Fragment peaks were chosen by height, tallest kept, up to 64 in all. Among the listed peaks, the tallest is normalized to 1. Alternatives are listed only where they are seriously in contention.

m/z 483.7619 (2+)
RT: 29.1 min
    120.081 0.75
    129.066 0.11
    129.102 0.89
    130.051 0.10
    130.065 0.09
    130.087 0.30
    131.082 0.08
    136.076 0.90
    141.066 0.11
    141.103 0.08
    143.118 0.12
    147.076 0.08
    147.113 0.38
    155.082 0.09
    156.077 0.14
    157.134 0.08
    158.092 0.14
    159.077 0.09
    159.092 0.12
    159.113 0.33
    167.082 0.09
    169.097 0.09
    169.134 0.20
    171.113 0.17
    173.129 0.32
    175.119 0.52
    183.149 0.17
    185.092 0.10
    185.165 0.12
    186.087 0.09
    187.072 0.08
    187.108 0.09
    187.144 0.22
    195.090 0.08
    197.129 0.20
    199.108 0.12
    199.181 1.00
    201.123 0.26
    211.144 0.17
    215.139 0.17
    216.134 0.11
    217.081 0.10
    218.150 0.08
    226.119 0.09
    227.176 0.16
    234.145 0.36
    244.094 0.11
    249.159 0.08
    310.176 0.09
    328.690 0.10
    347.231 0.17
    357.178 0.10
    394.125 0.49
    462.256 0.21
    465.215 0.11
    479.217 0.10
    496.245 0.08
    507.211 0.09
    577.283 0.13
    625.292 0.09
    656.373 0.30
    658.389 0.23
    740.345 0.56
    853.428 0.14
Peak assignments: y1-18 = 129.102; y1-17 = 130.087; immonium Y = 136.076; y1 = 147.113; a2 = 199.181; y2-18 = 216.134; b2 = 227.176; y2 = 234.145; y3 = 347.231; internal YDD = 394.125; y4 = 462.256; internal IYDD = 507.211; y5 = 577.283; y6 = 740.345; y7 = 853.428
Match: IIYDDLSK
Posterior probability: 0.99
Molecular formula: C44H71N9O15
Backbone bonds with an ion: 7 of 7
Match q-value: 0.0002
Termini: one end was not made by the enzyme

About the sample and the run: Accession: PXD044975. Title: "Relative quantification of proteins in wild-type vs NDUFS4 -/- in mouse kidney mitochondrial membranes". The sample analysed here came from Mus musculus. Proteins were subjected to digestion with trypsin. Mass spectrometer Q Exactive HF, fragmentation HCD.